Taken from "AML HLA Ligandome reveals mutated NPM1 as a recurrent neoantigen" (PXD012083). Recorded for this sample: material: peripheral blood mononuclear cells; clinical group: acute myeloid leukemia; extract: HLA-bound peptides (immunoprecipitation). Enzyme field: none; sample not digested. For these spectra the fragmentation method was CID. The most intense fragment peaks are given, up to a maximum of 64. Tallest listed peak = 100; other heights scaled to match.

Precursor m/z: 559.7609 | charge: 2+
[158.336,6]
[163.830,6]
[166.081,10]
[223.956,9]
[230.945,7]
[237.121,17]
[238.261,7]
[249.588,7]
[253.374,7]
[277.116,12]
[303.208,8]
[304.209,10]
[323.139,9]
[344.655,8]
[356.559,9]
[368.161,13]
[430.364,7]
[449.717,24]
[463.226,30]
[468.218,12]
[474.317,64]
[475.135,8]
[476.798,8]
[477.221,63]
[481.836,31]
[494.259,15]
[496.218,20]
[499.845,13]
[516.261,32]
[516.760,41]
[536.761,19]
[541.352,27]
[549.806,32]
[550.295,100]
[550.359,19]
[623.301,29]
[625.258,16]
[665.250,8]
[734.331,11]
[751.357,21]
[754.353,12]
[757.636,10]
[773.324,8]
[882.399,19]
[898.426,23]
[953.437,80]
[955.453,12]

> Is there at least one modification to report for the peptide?
Modifications to report: none.

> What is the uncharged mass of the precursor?
Take the m/z, subtract 1.00728, multiply what remains by 2, and you get 1117.507 Da.

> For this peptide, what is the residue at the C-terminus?
F, that is, phenylalanine.

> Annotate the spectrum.
mz,ion
953.437,b8
477.221,b8(2+)
623.301,y5
449.717,y7(2+)
898.426,y7
751.357,y6
496.218,b4
882.399,b7
237.121,y2
625.258,b5
494.259,y4
368.161,b3
468.218,b8-H2O(2+)
955.453,y8
734.331,y6-NH3

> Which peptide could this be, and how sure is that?
- YGFQEKEAF (confident)

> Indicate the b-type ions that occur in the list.
b3, b4, b5, b7 and b8.

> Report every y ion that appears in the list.
y2, y4, y5, y6, y7 and y8.

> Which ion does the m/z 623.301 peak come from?
m/z 623.301, ion y5, the last 5 residues (EKEAF), charge 1+.